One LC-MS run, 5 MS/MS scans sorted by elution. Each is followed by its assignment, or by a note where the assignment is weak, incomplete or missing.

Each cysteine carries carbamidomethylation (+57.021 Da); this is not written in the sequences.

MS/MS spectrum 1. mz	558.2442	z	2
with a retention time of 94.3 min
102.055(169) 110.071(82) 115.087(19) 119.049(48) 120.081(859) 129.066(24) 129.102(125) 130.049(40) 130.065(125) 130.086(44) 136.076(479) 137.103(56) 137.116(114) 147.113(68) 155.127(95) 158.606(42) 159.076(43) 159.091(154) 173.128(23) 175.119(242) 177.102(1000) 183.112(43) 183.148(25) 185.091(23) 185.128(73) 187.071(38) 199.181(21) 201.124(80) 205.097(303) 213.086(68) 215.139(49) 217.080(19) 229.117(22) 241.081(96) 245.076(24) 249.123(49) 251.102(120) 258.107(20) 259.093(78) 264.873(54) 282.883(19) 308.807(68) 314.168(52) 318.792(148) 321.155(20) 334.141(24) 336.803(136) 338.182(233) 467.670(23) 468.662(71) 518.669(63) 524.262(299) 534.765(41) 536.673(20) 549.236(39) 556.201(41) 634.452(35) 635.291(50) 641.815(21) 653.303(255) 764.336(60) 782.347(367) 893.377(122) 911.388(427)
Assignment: GFEEQ[+0.9840]WYR [firm]
Fragment assignments: 102.055: imm(E), 120.081: imm(F), 136.076: imm(Y), 159.091: imm(W), 175.119: y(1), 177.102: a(2), 205.097: b(2), 241.081: int EE-H2O, 259.093: int EE, 321.155: y(2)-NH3, 334.141: b(3), 338.182: y(2), 524.262: y(3), 549.236: p-H2O++, 635.291: y(4)-H2O, 653.303: y(4), 764.336: y(5)-H2O, 782.347: y(5), 893.377: y(6)-H2O, 911.388: y(6)

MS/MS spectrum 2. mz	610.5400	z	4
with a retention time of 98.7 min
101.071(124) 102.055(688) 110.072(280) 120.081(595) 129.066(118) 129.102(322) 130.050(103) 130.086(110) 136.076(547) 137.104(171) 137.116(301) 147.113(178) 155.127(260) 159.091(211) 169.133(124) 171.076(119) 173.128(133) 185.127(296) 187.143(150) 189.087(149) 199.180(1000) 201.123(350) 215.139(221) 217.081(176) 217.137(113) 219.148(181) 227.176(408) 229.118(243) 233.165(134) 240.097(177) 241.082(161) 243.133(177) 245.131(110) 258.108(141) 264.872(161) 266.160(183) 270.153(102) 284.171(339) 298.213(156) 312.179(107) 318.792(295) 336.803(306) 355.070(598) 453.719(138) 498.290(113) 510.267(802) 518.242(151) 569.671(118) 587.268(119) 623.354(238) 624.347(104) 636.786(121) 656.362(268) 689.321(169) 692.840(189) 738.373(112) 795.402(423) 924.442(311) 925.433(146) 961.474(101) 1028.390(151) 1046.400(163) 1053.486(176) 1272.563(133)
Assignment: LLEQWEKDDDIEEGDLPEHK at M+1 [good]
Fragment assignments: 101.071: imm(Q), 102.055: imm(E), 110.072: imm(H), 129.102: y(1)-H2O, 130.086: y(1)-NH3, 147.113: y(1), 159.091: imm(W), 199.180: a(2), 227.176: b(2), 266.160: y(2)-H2O, 284.171: y(2), 312.179: y(5)++, 453.719: y(8)-H2O++, 510.267: y(4), 518.242: y(9)-H2O++, 623.354: y(5), 636.786: b(10)++, 738.373: y(6), 795.402: y(7), 924.442: y(8), 1053.486: y(9), 1272.563: b(10)

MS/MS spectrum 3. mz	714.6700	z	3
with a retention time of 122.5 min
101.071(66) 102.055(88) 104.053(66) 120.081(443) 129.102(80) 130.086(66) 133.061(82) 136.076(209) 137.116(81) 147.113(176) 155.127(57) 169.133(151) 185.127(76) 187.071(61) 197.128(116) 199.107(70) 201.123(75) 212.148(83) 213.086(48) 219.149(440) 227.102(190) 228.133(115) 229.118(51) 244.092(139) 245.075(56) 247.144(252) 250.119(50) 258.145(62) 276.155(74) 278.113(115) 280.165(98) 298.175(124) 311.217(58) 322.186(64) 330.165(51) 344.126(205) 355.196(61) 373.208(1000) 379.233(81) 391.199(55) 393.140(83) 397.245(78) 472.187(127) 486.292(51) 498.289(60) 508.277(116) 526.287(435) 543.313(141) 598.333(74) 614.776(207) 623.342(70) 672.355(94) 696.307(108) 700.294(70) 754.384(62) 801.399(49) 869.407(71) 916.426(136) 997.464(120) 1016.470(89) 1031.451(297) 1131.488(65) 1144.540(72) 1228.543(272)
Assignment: PVTVEPMDQLDDEEGLPEK at M+1 [good]
Fragment assignments: 101.071: imm(Q), 102.055: imm(E), 104.053: imm(M), 129.102: y(1)-H2O, 130.086: y(1)-NH3, 147.113: y(1), 169.133: a(2), 187.071: int EG, 197.128: b(2), 199.107: int EP-CO, 201.123: int VT, 227.102: int EP, 229.118: int VE, 244.092: int DQ, 245.075: int DE, 258.145: y(2)-H2O, 276.155: y(2), 280.165: b(3)-H2O, 298.175: b(3), 330.165: int TVE, 344.126: int PMD, 355.196: y(3)-H2O, 373.208: y(3), 379.233: b(4)-H2O, 397.245: b(4), 472.187: int PMDQ, 486.292: y(4), 498.289: a(5), 508.277: b(5)-H2O, 526.287: b(5), 543.313: y(5), 623.342: b(6), 672.355: y(6), 700.294: int PMDQLD, 754.384: b(7), 801.399: y(7), 869.407: b(8), 916.426: y(8), 997.464: b(9), 1031.451: y(9), 1144.540: y(10)

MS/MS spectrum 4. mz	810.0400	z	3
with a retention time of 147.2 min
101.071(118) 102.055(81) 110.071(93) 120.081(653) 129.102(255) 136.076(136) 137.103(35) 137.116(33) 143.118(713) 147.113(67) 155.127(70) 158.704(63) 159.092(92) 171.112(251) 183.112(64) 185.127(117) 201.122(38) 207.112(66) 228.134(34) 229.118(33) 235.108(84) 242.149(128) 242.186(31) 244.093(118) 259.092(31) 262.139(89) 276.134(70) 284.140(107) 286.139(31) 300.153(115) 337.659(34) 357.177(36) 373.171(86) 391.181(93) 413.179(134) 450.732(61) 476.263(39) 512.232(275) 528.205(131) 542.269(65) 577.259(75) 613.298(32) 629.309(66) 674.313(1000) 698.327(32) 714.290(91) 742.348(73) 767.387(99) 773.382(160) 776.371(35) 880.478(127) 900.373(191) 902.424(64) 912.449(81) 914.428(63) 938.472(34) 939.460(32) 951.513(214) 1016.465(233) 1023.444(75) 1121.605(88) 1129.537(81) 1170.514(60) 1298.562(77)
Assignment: LKEEEFCSFQINEVPWEDK at M+1 [fair]; else LKEEEFCSFQ[+0.9840]INEVPWEDK [speculative]
Fragment assignments, taking the likeliest candidate: 101.071: imm(Q), 102.055: imm(E), 120.081: imm(F), 129.102: y(1)-H2O, 147.113: y(1), 159.092: imm(W), 201.122: int EV-CO, 207.112: int SF-CO, 228.134: int IN, 229.118: int EV, 235.108: int SF, 242.149: int QI, 242.186: b(2), 244.093: int NE, 259.092: int EE, 262.139: y(2), 276.134: int FQ, 284.140: int PW, 337.659: y(5)++, 357.177: int INE, 373.171: y(3)-H2O, 391.181: y(3), 413.179: int PWE, 512.232: b(8)++, 528.205: int PWED, 577.259: y(4), 629.309: b(5), 674.313: y(5), 773.382: y(6), 776.371: b(6), 902.424: y(7), 1016.465: y(8), 1023.444: b(8), 1129.537: y(9), 1170.514: b(9), 1298.562: b(10)

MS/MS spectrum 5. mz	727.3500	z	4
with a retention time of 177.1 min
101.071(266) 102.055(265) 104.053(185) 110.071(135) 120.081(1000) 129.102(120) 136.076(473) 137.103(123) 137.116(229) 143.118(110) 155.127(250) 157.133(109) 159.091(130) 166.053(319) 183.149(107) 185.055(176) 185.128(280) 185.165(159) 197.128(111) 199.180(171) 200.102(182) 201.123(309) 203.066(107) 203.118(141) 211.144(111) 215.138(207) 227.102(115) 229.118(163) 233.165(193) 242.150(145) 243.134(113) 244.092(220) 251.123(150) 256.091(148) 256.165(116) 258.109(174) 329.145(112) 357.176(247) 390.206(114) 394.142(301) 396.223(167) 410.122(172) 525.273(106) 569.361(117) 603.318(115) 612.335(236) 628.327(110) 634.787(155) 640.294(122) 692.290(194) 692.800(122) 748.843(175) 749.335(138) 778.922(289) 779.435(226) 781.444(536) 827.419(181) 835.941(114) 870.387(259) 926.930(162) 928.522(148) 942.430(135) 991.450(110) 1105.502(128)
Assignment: VEQIAAIAQ[+0.9840]ELNELDYYDSHNVNTR [fair]; else VEQIAAIAQELNELDYYDSHNVNTR at M+1 [speculative]
Fragment assignments, taking the likeliest candidate: 101.071: imm(Q), 102.055: imm(E), 110.071: imm(H), 136.076: imm(Y), 201.123: a(2), 229.118: b(2), 256.165: int IAA, 357.176: b(3), 390.206: y(3), 603.318: y(5), 612.335: b(6), 634.787: y(10)++, 692.290: y(11)++, 748.843: y(12)++, 779.435: b(8)-NH3, 827.419: y(7), 870.387: y(14)++, 926.930: y(15)++, 942.430: y(8), 991.450: y(16)++, 1105.502: y(9)

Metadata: The sample is from Homo sapiens. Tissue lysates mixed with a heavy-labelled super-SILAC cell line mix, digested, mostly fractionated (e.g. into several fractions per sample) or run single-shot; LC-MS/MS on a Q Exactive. Digestion protease: trypsin. Precursors were fragmented using HCD.